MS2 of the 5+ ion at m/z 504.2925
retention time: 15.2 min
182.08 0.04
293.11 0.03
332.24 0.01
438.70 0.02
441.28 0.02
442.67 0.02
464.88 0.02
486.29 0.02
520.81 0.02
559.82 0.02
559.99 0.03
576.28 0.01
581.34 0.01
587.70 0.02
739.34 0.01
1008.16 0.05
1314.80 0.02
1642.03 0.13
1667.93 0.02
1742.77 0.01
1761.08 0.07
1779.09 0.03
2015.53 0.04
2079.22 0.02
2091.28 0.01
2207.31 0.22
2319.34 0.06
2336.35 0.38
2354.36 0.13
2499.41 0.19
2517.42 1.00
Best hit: RKARRKLIYEKAKHYHKEY (90%)
Modified residues: none | Intensity explained: 76% | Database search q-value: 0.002 | From protein: Large ribosomal subunit protein uL30 (RPL7, P18124) | Protein positions: 43-61 | Organism: Homo sapiens | Order not fixed by the main ion series: R1-E10, K11-K13
Explained peaks:
ion	m/z
y1	182.08
y2-H2O	293.11
y6^2+	438.70
y4	576.28
y5	739.34
b10	1314.80
b13	1642.03
b14-H2O	1761.08
b14	1779.09
b16	2079.22
b17	2207.31
b18-NH3	2319.34
b18	2336.35
precursor	2517.42

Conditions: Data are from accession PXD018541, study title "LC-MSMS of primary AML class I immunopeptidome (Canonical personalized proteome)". Sample source (organism): Homo sapiens. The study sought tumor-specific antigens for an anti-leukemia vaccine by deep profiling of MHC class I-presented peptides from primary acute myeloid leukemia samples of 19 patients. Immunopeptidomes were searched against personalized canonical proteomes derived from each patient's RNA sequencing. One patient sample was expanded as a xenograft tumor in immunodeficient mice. Recorded for this sample: material: leukemic blasts; clinical group: acute myeloid leukemia; extract: MHC class I peptides. Keep in mind that nobody digested this sample with a protease before measuring it. The instrument in this experiment was Q Exactive HF.